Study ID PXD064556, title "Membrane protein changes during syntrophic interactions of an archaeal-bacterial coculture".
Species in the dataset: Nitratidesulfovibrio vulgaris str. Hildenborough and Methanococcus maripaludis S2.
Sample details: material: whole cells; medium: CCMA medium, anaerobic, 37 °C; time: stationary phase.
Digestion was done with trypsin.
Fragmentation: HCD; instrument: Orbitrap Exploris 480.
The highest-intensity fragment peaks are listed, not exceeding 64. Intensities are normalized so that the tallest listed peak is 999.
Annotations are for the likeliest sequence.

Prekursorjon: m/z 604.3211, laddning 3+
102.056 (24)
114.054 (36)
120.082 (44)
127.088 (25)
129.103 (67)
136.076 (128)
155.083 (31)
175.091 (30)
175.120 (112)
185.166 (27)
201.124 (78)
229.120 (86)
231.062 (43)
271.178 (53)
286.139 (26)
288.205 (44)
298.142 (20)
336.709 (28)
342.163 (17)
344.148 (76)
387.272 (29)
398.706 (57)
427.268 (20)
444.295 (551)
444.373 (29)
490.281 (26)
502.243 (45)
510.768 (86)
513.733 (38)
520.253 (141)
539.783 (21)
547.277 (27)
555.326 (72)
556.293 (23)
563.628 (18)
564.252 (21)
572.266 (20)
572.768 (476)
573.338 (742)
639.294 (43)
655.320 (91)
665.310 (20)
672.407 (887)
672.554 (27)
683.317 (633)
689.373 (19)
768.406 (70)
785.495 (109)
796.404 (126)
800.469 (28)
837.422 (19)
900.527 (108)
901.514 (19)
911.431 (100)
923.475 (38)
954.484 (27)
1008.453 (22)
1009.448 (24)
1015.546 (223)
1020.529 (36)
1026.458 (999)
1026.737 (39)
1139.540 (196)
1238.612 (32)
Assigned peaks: 175.120 = y1, 288.205 = y2, 387.272 = y3, 444.295 = y4, 573.338 = y5, 672.407 = y6, 336.709 = y6++, 785.495 = y7, 900.527 = y8, 1015.546 = y9, 520.253 = b4, 683.317 = b5, 342.163 = b5++, 796.404 = b6, 398.706 = b6++, 911.431 = b7, 1026.458 = b8, 513.733 = b8++, 1139.540 = b9, 1238.612 = b10, 271.178 = y2-NH3, 427.268 = y4-NH3, 555.326 = y5-H2O, 502.243 = b4-H2O, 665.310 = b5-H2O, 1008.453 = b8-H2O, 655.320 = a5, 768.406 = a6, 201.124 = int. ID-CO, 229.120 = int. ID, 231.062 = int. DD, 286.139 = int. VEG, 344.148 = int. IDD, 102.056 = imm(E), 120.082 = imm(F), 136.076 = imm(Y), 1009.448 = b8-H2O isotope
Peptide matches: {"RDFTYIDDIVEGVLR": 0.99}
PTMs: none; Theoretical neutral mass: 1809.9261 Da; Mass error: +8.5 ppm; Matched intensity: 83%; Bond coverage: 11 of 14; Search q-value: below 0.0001; Protein match: NAD-dependent epimerase/dehydratase family protein (DVU_3356, Q725R8); Location: 216-230; Precursor neutral mass: 1809.941 Da